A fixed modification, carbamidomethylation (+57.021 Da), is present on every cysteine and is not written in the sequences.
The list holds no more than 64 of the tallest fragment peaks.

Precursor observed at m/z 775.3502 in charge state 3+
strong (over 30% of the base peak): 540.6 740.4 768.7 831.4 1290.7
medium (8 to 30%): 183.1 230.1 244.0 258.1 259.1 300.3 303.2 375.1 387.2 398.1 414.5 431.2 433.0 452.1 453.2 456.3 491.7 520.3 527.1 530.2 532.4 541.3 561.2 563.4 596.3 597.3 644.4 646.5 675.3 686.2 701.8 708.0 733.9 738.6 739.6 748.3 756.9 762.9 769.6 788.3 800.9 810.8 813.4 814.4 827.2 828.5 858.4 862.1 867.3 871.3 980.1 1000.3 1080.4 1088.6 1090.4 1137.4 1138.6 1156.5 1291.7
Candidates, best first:
#1 DKVAS[Phospho]GGGGVGDGVQEPTTGNWR - 98%
Modified residues: phosphorylation on S5 | Elemental formula: C93H147N30O38P | Precursor error: +2.5 ppm | Bonds covered: 5 of 22 | Observed mass: 2323.029 Da | Stretches of unproven order: D1-K2, V3-D12, Q15-E16, P17-R23
Annotation:
- y(7), 831.4
- y(9), 1088.6
- b(2), 244.0
- b(12), 1080.4
- b(12)^2+, 540.6
- b(13), 1137.4
- y(7)-18, 813.4
- b(12)-98^2+, 491.7
- b(13)-98^2+, 520.3
- y(7)-18 isotope, 814.4

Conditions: Taxon: Homo sapiens. The study asks whether the mitochondrial fission GTPase Drp1 is phosphorylated at S579 by ERK2 kinase. Purified recombinant wild-type Drp1 or an S600D phosphomimetic mutant was phosphorylated in vitro by ERK2 and analysed by mass spectrometry to identify phosphorylation sites. Sample conditions: material: purified recombinant Drp1 protein; extract: in-gel trypsin digest. The mass spectrometer was Orbitrap Fusion. Fragments were measured at unit resolution, so match them within 0.5 m/z.